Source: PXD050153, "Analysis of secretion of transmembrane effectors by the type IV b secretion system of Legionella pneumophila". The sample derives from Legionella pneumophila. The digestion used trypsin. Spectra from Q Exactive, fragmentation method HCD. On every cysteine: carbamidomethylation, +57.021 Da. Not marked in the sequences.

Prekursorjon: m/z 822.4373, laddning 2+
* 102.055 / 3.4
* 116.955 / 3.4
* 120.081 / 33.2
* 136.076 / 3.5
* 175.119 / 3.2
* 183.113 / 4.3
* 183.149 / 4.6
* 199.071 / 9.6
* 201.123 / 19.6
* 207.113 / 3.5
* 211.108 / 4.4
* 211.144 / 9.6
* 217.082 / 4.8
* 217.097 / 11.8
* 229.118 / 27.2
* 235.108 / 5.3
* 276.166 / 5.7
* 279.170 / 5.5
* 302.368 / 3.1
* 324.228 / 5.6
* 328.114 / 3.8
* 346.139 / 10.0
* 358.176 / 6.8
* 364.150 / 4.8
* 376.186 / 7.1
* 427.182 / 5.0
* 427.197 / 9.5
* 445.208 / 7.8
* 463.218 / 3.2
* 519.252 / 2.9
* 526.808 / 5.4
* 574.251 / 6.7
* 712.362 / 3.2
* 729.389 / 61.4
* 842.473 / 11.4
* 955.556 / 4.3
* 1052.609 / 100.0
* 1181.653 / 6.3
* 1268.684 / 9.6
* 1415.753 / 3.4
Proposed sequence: EVFSEPLLPINETR
Est. probability: 0.99
Modifications: none
Formula: C74H118N18O24
Precursor mass error: +2.1 ppm
Explained intensity: 91%
Bonds covered: 10 of 13
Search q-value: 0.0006
Species: Legionella pneumophila
Observed mass: 1642.860 Da
Stretches of unproven order: E1-V2, P9-I10, N11-E12
Assignments: 102.055: a1, 120.081: Imm-F, 175.119: y1, 183.149: PL-28 internal, 199.071: SE-18 internal, 201.123: a2, 207.113: FS-28 internal, 211.108: b2-18, 211.144: PL internal, 217.082: SE internal, 217.097: FS-18 internal, 229.118: b2, 235.108: FS internal, 276.166: y2, 324.228: PLL internal, 346.139: FSE-18 internal, 358.176: b3-18, 364.150: FSE internal, 376.186: b3, 445.208: b4-18, 463.218: b4, 519.252: y4, 526.808: y9^2+, 574.251: b5-18, 712.362: y6-17, 729.389: y6, 842.473: y7, 955.556: y8, 1052.609: y9, 1181.653: y10, 1268.684: y11, 1415.753: y12